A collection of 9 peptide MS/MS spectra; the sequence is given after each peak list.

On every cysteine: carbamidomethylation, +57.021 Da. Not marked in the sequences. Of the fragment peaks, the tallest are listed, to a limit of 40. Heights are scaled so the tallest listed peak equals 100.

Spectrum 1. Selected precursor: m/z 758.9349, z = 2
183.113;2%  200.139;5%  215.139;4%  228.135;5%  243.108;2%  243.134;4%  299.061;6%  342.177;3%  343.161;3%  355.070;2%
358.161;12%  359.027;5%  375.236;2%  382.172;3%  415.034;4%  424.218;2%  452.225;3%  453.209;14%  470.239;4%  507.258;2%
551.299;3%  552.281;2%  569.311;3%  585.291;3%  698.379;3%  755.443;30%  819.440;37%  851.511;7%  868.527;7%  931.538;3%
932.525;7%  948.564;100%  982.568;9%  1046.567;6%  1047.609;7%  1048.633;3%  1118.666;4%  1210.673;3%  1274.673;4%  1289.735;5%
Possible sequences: {"QVGNAVPPPLGAALGR": "90%"}
Formula: C67H113N21O19
Fragment annotation:
- 948.56: y10
- 453.21: b5-NH3
- 851.51: y9
- 228.14: b2
- 1289.74: y14
- 200.14: a2
- 470.24: b5
- 1118.67: y12
- 452.23: b5-H2O
- 342.18: VGNA internal
- 931.54: y10-NH3
- 382.17: b4-NH3
- 569.31: b6
- 551.30: b6-H2O
- 552.28: b6-NH3
- 243.11: GNA internal

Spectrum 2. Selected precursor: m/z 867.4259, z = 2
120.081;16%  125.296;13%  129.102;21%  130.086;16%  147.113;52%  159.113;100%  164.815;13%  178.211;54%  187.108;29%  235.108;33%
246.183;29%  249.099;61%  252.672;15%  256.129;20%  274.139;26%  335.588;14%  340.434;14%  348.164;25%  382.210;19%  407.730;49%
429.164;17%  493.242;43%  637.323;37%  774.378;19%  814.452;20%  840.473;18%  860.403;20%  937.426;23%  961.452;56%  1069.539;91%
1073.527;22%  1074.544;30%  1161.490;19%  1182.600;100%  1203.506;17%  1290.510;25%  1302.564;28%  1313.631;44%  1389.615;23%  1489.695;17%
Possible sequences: {"SVSFMLDDHEEVVVK": "99%"}
Formula: C76H120N18O26S
Fragment annotation:
- 1182.60: y10
- 159.11: a2
- 147.11: y1
- 1313.63: y11
- 235.11: SF internal
- 187.11: b2
- 246.18: y2
- 274.14: b3
- 1290.51: b11
- 1389.62: b12
- 129.10: y1-H2O
- 256.13: b3-H2O
- 1161.49: b10
- 774.38: y13 2+
- 120.08: immonium F
- 130.09: y1-NH3

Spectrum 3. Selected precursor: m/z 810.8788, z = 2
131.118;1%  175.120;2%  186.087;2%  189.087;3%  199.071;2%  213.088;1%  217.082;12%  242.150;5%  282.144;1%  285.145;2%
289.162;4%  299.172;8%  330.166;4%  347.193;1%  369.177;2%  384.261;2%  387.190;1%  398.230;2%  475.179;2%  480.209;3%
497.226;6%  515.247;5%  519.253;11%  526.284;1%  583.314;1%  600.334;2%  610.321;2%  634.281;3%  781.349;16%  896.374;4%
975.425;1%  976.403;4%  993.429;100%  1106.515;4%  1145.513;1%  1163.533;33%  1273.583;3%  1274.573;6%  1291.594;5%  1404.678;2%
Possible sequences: {"SELQGLPDFDTENR": "99%"}
Formula: C68H105N19O27
Fragment annotation:
- 993.43: y8
- 1163.53: y10
- 781.35: y6
- 217.08: b2
- 519.25: y4
- 299.17: LQG internal
- 1274.57: y11-NH3
- 242.15: LQ internal
- 1291.59: y11
- 515.25: b5
- 330.17: b3
- 976.40: y8-NH3
- 1106.52: y9
- 289.16: y2
- 896.37: y7
- 189.09: a2
- 634.28: y5
- 1273.58: y11-H2O
- 186.09: QG internal
- 610.32: b6-H2O
- 199.07: b2-H2O
- 1404.68: y12
- 175.12: y1
- 975.43: y8-H2O
- 213.09: PD internal

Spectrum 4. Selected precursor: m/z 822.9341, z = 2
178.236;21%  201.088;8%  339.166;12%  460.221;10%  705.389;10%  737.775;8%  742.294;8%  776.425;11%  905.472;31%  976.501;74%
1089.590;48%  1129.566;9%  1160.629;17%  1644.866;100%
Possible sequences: {"EVQQALAEASSSAVVR": "90%"}
Formula: C68H117N21O26
Fragment annotation:
- 976.50: y10
- 1089.59: y11
- 905.47: y9
- 1160.63: y12
- 339.17: b3-H2O
- 776.43: y8
- 705.39: y7
- 201.09: AE internal

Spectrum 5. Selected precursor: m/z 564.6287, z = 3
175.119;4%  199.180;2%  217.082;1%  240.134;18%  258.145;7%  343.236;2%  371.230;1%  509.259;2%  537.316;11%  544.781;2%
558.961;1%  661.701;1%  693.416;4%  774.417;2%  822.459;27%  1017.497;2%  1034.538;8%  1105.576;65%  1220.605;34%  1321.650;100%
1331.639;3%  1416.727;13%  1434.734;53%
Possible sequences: {"GSLLTDAPDERPPPAR": "99%"}
Formula: C72H118N22O25
Fragment annotation:
- 1321.65: y12
- 1105.58: y10
- 1434.73: y13
- 1220.61: y11
- 822.46: y7
- 240.13: b3-H2O
- 1416.73: y13-H2O
- 537.32: y5
- 1034.54: y9
- 258.15: b3
- 693.42: y6
- 175.12: y1
- 509.26: y9-NH3 2+
- 774.42: y14 2+
- 544.78: y10-NH3 2+
- 343.24: a4
- 217.08: TD internal
- 371.23: b4

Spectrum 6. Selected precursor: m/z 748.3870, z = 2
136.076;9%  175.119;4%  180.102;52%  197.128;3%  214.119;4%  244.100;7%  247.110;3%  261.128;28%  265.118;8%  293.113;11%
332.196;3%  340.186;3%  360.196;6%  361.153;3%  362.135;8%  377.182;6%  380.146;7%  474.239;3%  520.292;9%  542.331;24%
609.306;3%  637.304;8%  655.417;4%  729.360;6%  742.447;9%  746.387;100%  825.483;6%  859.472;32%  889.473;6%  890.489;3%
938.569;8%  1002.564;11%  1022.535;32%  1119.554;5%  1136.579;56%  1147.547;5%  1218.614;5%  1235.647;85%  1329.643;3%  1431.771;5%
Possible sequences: {"LM[Oxidation]VNYIPELMTR": "99%"}
Formula: C66H110N16O19S2
Fragment annotation:
- 746.39: y6
- 1235.65: y10
- 1136.58: y9
- 859.47: y7
- 1022.54: y8
- 261.13: b2
- 520.29: y4
- 136.08: immonium Y
- 637.30: b5
- 360.20: b3
- 377.18: VNY internal
- 729.36: y6-NH3
- 1119.55: y9-NH3
- 1218.61: y10-NH3
- 175.12: y1
- 214.12: VN internal
- 340.19: IPE internal
- 474.24: b4
- 197.13: b2-CH4SO
- 361.15: M[Oxidation]VN internal
- 609.31: a5
- 247.11: M[Oxidation]V internal

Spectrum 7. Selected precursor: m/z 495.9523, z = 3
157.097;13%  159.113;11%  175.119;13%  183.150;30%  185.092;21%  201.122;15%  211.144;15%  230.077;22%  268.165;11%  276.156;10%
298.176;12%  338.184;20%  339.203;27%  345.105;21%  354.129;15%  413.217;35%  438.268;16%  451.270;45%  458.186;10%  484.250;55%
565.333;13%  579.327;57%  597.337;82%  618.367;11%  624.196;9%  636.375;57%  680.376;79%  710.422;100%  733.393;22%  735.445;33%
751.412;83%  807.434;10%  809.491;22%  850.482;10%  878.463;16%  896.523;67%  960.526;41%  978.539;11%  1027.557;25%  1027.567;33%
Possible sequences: {"SPIPLGAVATQLYR": "99%"}
Formula: C68H112N18O19
Fragment annotation:
- 751.41: y6
- 680.38: y5
- 636.38: b7
- 579.33: y4
- 451.27: y3
- 960.53: y9-H2O
- 735.45: b8
- 183.15: PI-CO internal
- 339.20: PLGA internal
- 733.39: y6-H2O
- 185.09: b2
- 338.18: y2
- 211.14: PI internal
- 565.33: b6
- 157.10: a2
- 175.12: y1
- 298.18: b3
- 978.54: y9
- 268.17: PLG internal
- 618.37: b7-H2O
- 850.48: y7

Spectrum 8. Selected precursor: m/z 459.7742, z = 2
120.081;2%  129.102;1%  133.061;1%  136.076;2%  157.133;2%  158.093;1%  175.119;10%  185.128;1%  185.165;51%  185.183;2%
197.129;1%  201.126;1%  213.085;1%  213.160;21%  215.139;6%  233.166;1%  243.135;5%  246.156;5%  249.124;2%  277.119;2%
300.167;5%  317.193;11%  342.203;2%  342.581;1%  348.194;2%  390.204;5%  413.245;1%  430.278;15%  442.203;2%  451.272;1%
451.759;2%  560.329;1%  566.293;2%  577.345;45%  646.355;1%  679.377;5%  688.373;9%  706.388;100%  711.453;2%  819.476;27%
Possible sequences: {"VLEFIAAR": "99%"}
Formula: C43H71N11O11
Fragment annotation:
- 706.39: y6
- 185.17: a2
- 577.35: y5
- 819.48: y7
- 213.16: b2
- 430.28: y4
- 317.19: y3
- 175.12: y1
- 688.37: y6-H2O
- 215.14: LE-CO internal
- 390.20: LEF internal
- 243.14: LE internal
- 300.17: y3-NH3
- 246.16: y2
- 342.20: b3
- 120.08: immonium F
- 277.12: EF internal
- 157.13: IA-CO internal
- 249.12: EF-CO internal
- 158.09: y1-NH3
- 185.13: IA internal

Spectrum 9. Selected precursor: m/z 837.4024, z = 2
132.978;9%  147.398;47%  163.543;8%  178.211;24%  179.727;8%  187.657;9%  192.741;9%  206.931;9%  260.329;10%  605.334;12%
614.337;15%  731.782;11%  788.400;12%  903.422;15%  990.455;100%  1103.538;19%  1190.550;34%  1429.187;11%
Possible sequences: {"LSGPESLSDSSSPSPAR": "90%"}
Formula: C68H112N20O29
Fragment annotation:
- 990.46: y10
- 1190.55: y12
- 1103.54: y11
- 903.42: y9
- 614.34: y6
- 788.40: y8

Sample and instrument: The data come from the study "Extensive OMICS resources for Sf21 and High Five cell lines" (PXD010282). Species in the dataset: Spodoptera frugiperda and Trichoplusia ni. Proteins were proteolysed with trypsin. Processing: isotope clusters collapsed and converted to charge 1; other peaks left as measured.